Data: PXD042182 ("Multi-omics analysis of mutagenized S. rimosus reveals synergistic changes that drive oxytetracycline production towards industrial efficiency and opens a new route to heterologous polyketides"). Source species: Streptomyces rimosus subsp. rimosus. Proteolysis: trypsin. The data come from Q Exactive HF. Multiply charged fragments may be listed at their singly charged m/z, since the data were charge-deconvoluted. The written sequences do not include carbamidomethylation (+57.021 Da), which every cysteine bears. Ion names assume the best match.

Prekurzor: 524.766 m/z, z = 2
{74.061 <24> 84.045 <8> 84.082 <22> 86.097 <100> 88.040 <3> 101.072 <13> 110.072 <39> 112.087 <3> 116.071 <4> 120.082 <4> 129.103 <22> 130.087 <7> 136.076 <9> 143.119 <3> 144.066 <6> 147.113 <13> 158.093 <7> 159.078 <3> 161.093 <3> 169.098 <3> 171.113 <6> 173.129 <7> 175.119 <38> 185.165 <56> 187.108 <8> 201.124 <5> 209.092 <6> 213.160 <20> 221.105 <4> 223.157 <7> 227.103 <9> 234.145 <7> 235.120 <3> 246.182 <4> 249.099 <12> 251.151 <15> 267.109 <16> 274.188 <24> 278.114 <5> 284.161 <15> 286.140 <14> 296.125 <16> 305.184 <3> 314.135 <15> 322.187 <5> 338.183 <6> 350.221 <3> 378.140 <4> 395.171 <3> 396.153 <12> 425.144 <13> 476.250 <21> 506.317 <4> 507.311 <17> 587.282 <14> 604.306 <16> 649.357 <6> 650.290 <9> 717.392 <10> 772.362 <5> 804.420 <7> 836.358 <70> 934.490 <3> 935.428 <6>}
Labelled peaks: 74.061 [immonium T], 84.045 [immonium Q-NH3], 84.082 [immonium K-NH3], 86.097 [immonium L/I], 101.072 [immonium Q], 116.071 [a1], 129.103 [y1-H2O], 130.087 [y1-NH3], 144.066 [b1], 147.113 [y1], 227.103 [b2-H2O], 234.145 [y2], 305.184 [y3], 314.135 [b3-H2O], 476.250 [y5], 587.282 [y6-NH3], 604.306 [y6], 717.392 [y7], 804.420 [y8]
Ranking:
- [Acetyl]-TTSIQGNASK (firm, 99%)
Chemical formula: C42H73N13O18
Intensity explained: 38%
Bond coverage: 8 of 9
Protein match: Carbamoyl phosphate synthase small chain (carA3, A0ABY3ZBT9)
Protein positions: 2-11
Organism: Streptomyces rimosus
Neutral mass: 1047.517 Da
Order not fixed by the main ion series: G6-N7